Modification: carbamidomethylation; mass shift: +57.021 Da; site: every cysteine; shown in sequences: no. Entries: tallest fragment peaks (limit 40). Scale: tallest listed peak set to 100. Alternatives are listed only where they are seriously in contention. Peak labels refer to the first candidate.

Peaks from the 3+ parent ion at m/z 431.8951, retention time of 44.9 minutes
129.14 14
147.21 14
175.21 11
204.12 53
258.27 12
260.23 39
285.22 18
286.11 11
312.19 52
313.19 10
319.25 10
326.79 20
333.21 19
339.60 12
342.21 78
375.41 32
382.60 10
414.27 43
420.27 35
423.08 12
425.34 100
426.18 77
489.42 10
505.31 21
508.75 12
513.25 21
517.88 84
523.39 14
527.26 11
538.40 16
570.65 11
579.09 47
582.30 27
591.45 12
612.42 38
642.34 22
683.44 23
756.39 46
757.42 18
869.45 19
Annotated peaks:
ion	m/z
y1	175.21
b2	285.22
y2	312.19
y5²⁺	326.79
y3	425.34
y8²⁺	505.31
b4	513.25
y4	538.40
y9²⁺	579.09
b5	642.34
b6	756.39
b6 M+1	757.42
b7	869.45
Shortlist: {"HFVEENLLHR": "99%"}
Modifications: none
Formula: C58H88N18O16
Calculated mass: 1292.6626 Da
Protein match: ATP-dependent DNA helicase RecG (recG, P64324)
Order taken from the database: V3-E4

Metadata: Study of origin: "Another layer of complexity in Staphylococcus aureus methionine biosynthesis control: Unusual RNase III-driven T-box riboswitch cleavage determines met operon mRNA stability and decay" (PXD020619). Species of origin: Staphylococcus aureus subsp. aureus str. Newman. Conditions of this sample: strain: Newman; material: cells; medium: chemically defined medium without methionine; treatment: methionine addition after methionine deprivation; dose: 10 mM methionine; time: 240 min after methionine addition; method: Orbitrap Elite, label-free. Proteins were cut into peptides with trypsin. Fragmentation technique: CID. Low-resolution MS/MS; allow 0.5 m/z on fragment masses.